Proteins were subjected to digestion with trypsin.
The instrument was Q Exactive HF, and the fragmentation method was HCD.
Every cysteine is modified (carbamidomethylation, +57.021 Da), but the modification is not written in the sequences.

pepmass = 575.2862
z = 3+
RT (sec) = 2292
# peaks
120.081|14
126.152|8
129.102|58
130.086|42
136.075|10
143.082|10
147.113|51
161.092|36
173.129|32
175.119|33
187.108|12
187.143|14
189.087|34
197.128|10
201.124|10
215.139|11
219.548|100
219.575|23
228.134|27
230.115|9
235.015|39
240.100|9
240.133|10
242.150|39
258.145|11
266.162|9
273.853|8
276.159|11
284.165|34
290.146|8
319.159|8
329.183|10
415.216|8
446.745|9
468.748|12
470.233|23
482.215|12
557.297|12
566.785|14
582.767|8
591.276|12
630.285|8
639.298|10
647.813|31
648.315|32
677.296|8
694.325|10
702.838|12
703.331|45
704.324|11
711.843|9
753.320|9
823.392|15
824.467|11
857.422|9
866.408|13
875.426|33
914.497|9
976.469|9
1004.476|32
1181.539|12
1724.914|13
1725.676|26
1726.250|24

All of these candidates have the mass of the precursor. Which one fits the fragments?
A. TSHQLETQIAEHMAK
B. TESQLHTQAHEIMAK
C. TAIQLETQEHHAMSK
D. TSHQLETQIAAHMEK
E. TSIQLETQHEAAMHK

TSIQLETQHEAAMHK, labeled E.

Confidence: firm
Peak assignments: 129.102 (y1-H2O) | 147.113 (y1) | 703.331 (y12-NH3²⁺) | 130.086 (y1-NH3) | 161.092 (a2) | 284.165 (b3-H2O) | 189.087 (b2) | 648.315 (y11²⁺ M+1) | 647.813 (y11²⁺) | 823.392 (y7) | 591.276 (y10²⁺) | 557.297 (y5) | 1181.539 (y10) | 702.838 (y12-H2O²⁺) | 639.298 (y11-NH3²⁺) | 329.183 (internal-SIQ) | 266.162 (y2-H2O) | 711.843 (y12²⁺) | 582.767 (y10-NH3²⁺) | 415.216 (y3)